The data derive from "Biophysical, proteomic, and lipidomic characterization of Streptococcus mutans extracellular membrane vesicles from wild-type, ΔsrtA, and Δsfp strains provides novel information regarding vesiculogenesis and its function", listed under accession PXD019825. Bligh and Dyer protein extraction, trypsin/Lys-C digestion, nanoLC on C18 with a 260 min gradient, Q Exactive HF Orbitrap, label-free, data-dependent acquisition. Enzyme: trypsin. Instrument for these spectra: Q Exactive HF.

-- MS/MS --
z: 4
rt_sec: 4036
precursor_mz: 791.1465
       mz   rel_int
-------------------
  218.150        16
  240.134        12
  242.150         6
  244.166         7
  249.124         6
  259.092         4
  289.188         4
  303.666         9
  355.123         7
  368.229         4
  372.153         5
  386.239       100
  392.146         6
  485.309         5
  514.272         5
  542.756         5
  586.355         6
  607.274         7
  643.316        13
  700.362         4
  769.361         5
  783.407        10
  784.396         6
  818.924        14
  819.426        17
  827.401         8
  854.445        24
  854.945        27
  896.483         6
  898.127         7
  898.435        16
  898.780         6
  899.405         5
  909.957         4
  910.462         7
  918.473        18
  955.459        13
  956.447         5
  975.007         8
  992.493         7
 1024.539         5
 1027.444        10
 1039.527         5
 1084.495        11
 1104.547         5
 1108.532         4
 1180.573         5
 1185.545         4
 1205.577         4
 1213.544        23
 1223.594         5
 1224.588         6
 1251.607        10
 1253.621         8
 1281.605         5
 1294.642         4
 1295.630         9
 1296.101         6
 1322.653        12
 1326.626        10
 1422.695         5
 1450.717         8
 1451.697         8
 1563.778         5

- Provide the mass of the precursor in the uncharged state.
  3160.557 Da, calculated as (m/z − 1.00728) × 4.

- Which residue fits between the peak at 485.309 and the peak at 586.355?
  Measured gap 101.046 versus residue mass 101.048: a match to threonine (T).

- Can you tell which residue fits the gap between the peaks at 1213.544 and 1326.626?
  Spacing 113.082 -> leucine or isoleucine (L/I), residue mass 113.084.

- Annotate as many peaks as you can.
  y(2) +AK at 218.150; y(3) +A at 289.188; y(4) +P at 386.239; y(5) +V at 485.309; y(6) +T at 586.355; y(14)^2+ at 783.407; y(15)^2+ +A at 818.924; y(16)^2+ +A at 854.445; y(17)^2+ +Q at 918.473; y(18)^2+ +L at 975.007; y(19)^2+ +E at 1039.527; y(27)^3+ at 992.493; b(5) at 514.272; b(6) +E at 643.316; b(8) +PS at 827.401; b(9) +Q at 955.459; b(10) +E at 1084.495; b(10)^2+ at 542.756; b(11) +E at 1213.544; b(11)^2+ at 607.274; b(12) +L at 1326.626; b(22)^2+ at 1224.588; y(4)-H2O at 368.229; y(17)-NH3^2+ at 909.957; y(23)-NH3^2+ at 1251.607; y(26)-NH3^2+ at 1422.695; b(5)-NH3^2+ at 249.124; a(11) at 1185.545; int PAA at 240.134; int LQ at 242.150; int EE at 259.092; y(15)^2+ M+1 at 819.426; y(16)^2+ M+1 at 854.945; y(17)-NH3^2+ M+1 at 910.462

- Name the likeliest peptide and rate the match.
  #1 SVNGREPSQEELQAAFQRGEFSQTVPAAK (prob. 99%)

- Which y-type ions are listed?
  y2, y3, y4, y5, y6, y14, y15, y16, y17, y18, y19 and y27.